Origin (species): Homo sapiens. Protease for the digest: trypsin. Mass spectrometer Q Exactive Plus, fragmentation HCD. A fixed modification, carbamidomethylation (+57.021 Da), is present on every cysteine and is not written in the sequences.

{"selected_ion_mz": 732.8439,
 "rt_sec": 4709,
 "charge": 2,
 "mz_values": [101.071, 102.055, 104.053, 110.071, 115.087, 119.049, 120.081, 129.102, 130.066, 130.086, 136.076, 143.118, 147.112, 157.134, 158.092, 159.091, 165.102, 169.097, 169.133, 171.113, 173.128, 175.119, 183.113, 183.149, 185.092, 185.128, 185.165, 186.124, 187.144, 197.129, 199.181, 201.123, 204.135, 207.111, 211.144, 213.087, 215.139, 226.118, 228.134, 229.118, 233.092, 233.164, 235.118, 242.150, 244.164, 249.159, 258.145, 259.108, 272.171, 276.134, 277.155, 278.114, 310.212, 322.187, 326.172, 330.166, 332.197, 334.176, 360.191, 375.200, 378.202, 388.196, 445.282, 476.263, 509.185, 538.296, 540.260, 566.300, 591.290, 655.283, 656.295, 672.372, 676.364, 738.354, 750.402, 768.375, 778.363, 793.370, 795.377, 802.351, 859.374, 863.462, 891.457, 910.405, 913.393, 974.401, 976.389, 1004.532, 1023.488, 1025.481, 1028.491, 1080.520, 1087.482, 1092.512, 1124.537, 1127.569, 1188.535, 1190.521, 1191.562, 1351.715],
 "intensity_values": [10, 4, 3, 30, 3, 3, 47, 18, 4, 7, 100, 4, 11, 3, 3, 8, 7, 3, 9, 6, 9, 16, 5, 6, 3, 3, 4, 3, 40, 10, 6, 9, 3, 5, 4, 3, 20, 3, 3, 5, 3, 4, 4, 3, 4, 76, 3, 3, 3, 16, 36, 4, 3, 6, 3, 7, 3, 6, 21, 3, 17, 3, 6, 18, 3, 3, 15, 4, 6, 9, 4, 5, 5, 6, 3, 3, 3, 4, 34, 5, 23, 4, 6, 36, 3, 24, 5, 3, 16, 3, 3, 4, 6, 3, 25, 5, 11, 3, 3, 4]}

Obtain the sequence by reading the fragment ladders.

For precursor m/z 732.8439 and charge 2+: neutral mass 1463.673 Da.

The y-ion series, read from the C-terminus, with a start of 19.018 (water plus a proton):
y1 175.119: +156.101 = R
y2 322.187: +147.068 = F
y4 540.260: +218.073 = possibly A + M(+15.99), or M + S
y5 655.283: +115.023 = D
y6 802.351: +147.068 = F
y7 859.374: +57.023 = G
y8 974.401: +115.027 = D
y9 1087.482: +113.081 = L/I
y10 1188.535: +101.053 = T
From the last y ion to the intact peptide (MH+): 276.15 = possibly L/I + Y

Beginning at a proton (1.007), read the b ions from the N-terminus:
b2 277.155: +276.148 = possibly L/I + Y
b3 378.202: +101.047 = T

Reading, N- to C-terminus: <gap 276.148>TLDGFD<gap 218.073>FR (unresolved stretches are given as masses). Each L may be isoleucine.

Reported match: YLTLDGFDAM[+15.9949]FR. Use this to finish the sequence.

276.148 = YL (calculated 276.147)
218.073 = AM[+15.9949] (calculated 218.073)
Calculated mass 1463.676 Da; observed 1463.673 Da.

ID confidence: 99%
Matched peaks: imm. M at 104.053, imm. F at 120.081, imm. Y at 136.076, y1-NH3 at 158.092, y1 at 175.119, internal-LT-CO at 187.144, internal-LT-H2O at 197.129, internal-LD-CO at 201.123, internal-LT at 215.139, internal-LD at 229.118, a2 at 249.159, b2 at 277.155, y2 at 322.187, internal-TLD at 330.166, b3-H2O at 360.191, b3 at 378.202, y4-CH4SO at 476.263, y4 at 540.260, y5-CH4SO at 591.290, y5 at 655.283, y6-CH4SO at 738.354, y7-CH4SO at 795.377, y6 at 802.351, y7 at 859.374, y8-CH4SO at 910.405, y8 at 974.401, y9-CH4SO at 1023.488, y9 at 1087.482, y10-CH4SO at 1124.537, y10 at 1188.535